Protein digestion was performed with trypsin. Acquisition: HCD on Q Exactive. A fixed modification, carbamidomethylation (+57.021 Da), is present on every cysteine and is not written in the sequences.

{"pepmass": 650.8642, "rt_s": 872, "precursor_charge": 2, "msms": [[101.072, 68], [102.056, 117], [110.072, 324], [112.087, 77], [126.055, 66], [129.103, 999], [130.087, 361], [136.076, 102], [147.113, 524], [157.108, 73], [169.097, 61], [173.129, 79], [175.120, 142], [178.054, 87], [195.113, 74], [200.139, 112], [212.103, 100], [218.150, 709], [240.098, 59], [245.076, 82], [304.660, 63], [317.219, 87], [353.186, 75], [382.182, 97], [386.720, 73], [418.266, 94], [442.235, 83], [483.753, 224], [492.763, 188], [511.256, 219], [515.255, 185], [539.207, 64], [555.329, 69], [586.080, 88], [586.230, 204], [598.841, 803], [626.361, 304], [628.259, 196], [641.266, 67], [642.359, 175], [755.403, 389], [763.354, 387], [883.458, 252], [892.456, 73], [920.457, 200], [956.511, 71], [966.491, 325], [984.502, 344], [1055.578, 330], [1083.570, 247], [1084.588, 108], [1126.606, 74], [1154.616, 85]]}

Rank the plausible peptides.
RPSTIAEQTVAK 0.99

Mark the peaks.
Imm-Q (101.072), Imm-E (102.056), Imm-R-17 (112.087), y1-18 (129.103), y1-17 (130.087), y1 (147.113), y2-18 (200.139), y2 (218.150), y3 (317.219), y4 (418.266), b4 (442.235), b9-18^2+ (483.753), b9^2+ (492.763), b5 (555.329), b6 (626.361), precursor-17^2+ (642.359), b7 (755.403), b8 (883.458), a9 (956.511), b9-18 (966.491), b9 (984.502), a10 (1055.578), b10 (1083.570), y11-18 (1126.606), b11 (1154.616)

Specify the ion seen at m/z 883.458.
m/z 883.458: b8, the first 8 residues (RPSTIAEQ), charge 1+.

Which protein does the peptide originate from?
Serine/threonine-protein kinase SIK2 (SIK2, Q9H0K1), residues 356 to 367.

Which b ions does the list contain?
b4, b5, b6, b7, b8, b9, b10 and b11.